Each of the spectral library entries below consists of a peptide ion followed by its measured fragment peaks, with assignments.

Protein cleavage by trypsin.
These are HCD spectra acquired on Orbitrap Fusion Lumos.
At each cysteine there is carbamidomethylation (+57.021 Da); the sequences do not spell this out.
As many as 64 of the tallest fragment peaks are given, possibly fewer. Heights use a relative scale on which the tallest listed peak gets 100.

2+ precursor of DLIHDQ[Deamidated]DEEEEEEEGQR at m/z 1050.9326
[126.055, 13.4]
[127.039, 4.7]
[138.055, 38.7]
[144.066, 3.6]
[145.050, 6.4]
[163.060, 9.7]
[168.066, 26.2]
[175.119, 3.8] [y(1)]
[178.176, 12.2]
[186.076, 21.1]
[204.087, 100.0]
[243.027, 12.2]
[360.199, 4.0] [y(3)]
[366.140, 60.0]
[405.080, 2.7]
[479.262, 7.7] [b(4)]
[489.243, 3.9] [y(4)]
[528.192, 7.7]
[594.290, 4.6] [b(5)]
[639.227, 3.0]
[690.247, 4.0]
[723.333, 4.1] [b(6)]
[838.359, 6.2] [b(7)]
[880.330, 23.4] [y(14)^2]
[936.873, 6.9] [y(15)^2]
[948.942, 13.9]
[967.395, 4.1] [b(8)]
[988.463, 3.4]
[993.415, 6.7] [y(16)^2]
[998.956, 11.7]
[1001.858, 5.2]
[1002.926, 3.9]
[1003.418, 5.9]
[1005.416, 3.3] [y(8)]
[1018.106, 2.6]
[1023.951, 2.7]
[1041.925, 21.6] [p-H2O^2]
[1044.796, 3.1]
[1045.120, 5.8]
[1045.451, 8.2]
[1045.784, 5.7]
[1052.739, 8.0]
[1131.513, 4.8]
[1132.994, 4.0]
[1134.456, 3.5] [y(9)]
[1212.534, 9.9]
[1252.595, 3.9]
[1263.485, 4.5] [y(10)]
[1264.504, 3.6]
[1293.558, 7.2]
[1333.563, 4.5]
[1354.533, 3.3] [b(11)]
[1374.602, 4.2]
[1378.522, 4.2] [y(11)]
[1393.617, 2.8]
[1394.597, 3.4]
[1414.070, 3.9]
[1483.569, 2.8] [b(12)]
[1507.560, 3.0] [y(12)]
[1576.712, 2.8]
[1622.603, 6.2] [y(13)]
[1738.790, 2.7]
[1759.643, 2.8] [y(14)]
[1896.860, 2.7]
Confidence: 99%